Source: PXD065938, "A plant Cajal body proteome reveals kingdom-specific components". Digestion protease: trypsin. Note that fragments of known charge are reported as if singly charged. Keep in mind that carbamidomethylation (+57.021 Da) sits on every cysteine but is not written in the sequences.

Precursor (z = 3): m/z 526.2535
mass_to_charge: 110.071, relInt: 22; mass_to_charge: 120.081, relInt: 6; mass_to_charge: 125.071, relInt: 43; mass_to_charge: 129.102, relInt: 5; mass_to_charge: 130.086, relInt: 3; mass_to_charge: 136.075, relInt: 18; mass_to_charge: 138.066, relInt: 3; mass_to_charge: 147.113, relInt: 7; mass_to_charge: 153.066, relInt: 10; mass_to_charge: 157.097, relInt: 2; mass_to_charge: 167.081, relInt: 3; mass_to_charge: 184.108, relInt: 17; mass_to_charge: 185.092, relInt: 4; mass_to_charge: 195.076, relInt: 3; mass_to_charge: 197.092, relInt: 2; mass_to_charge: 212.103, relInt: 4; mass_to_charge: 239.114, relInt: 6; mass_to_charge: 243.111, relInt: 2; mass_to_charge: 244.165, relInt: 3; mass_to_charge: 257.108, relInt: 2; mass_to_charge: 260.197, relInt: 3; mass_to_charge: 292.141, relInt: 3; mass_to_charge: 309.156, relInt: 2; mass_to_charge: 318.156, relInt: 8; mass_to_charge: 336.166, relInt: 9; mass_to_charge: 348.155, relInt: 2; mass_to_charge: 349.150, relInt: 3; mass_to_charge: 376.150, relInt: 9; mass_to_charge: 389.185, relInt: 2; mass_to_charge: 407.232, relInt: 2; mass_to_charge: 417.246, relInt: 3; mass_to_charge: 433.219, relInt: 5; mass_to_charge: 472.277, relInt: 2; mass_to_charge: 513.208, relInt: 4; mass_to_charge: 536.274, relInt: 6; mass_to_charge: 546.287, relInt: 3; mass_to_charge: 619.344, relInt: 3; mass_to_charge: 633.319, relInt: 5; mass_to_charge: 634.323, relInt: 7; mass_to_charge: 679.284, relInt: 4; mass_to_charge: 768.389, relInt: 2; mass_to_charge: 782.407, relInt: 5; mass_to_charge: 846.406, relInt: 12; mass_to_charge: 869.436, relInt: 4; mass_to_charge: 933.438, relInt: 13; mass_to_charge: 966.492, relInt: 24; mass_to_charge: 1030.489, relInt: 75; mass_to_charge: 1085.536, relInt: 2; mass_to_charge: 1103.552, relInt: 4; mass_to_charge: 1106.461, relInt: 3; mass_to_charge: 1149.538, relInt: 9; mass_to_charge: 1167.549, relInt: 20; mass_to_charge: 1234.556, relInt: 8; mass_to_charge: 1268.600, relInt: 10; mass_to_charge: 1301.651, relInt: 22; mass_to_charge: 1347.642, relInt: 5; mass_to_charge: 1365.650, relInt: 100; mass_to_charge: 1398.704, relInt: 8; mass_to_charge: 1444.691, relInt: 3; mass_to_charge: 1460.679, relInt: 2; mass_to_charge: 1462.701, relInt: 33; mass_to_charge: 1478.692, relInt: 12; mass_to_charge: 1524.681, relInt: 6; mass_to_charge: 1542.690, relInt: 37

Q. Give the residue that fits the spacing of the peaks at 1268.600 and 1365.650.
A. Observed 97.050, residue mass 97.053, matched to proline (P).

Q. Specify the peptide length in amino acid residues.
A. Peptide length = 13 residues.

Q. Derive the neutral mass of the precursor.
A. With 1.00728 as the proton mass, (m/z − 1.00728) × 3 = 1575.739 Da.

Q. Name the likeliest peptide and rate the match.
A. NPPTHPSYFEM(+15.99)IK - confident, 99%

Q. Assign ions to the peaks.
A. imm(H) at 110.071 | imm(F) at 120.081 | y1-H2O at 129.102 | y1-NH3 at 130.086 | imm(Y) at 136.075 | y1 at 147.113 | int PS-CO at 157.097 | int PS-H2O at 167.081 | a2 at 184.108 | int PS at 185.092 | b2-NH3 at 195.076 | b2 at 212.103 | int TH at 239.114 | y2 at 260.197 | b3 at 309.156 | int PTH-H2O at 318.156 | int PTH at 336.166 | int PSY at 348.155 | y3 at 407.232 | int PPTH at 433.219 | y4-CH4SO at 472.277 | y4 at 536.274 | y5-CH4SO at 619.344 | y6-CH4SO at 782.407 | y6 at 846.406 | y7-CH4SO at 869.436 | y7 at 933.438 | y8-CH4SO at 966.492 | y8 at 1030.489 | y9-CH4SO at 1103.552 | y9-H2O at 1149.538 | y9 at 1167.549 | y10 at 1268.600 | y11-CH4SO at 1301.651 | y11-H2O at 1347.642 | y11 at 1365.650 | y12-CH4SO at 1398.704 | y12-H2O at 1444.691 | y12 at 1462.701

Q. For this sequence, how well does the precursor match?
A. The m/z should be 526.2537 in theory, so the error is -0.3 ppm.